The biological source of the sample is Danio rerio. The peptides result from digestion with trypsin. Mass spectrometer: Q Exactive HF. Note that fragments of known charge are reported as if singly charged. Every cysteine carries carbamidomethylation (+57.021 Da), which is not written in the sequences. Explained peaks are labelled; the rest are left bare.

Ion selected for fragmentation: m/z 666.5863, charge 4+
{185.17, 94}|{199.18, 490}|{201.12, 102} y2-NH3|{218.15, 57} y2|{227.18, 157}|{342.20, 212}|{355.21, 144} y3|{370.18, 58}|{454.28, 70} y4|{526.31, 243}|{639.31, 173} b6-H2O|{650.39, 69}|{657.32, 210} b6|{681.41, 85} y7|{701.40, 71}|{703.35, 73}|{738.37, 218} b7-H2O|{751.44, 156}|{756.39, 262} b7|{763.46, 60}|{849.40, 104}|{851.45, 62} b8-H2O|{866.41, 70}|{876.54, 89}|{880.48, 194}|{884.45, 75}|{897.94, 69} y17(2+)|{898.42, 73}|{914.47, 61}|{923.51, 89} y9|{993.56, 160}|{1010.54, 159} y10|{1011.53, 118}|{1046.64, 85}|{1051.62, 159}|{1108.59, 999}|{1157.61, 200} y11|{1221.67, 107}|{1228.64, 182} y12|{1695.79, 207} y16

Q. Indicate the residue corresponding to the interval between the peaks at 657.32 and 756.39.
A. A difference of 99.07 is observed; it matches valine (V), residue mass 99.07.

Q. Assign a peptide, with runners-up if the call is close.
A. QTVAEQVLVGSYCAFSNQGGLVHAK, 0.99

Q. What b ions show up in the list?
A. b6 and b7.

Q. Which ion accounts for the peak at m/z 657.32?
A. Peak at m/z 657.32, assigned b6: the first 6 residues (QTVAEQ), charge 1+.

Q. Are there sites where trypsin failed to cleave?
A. Missed sites: 0.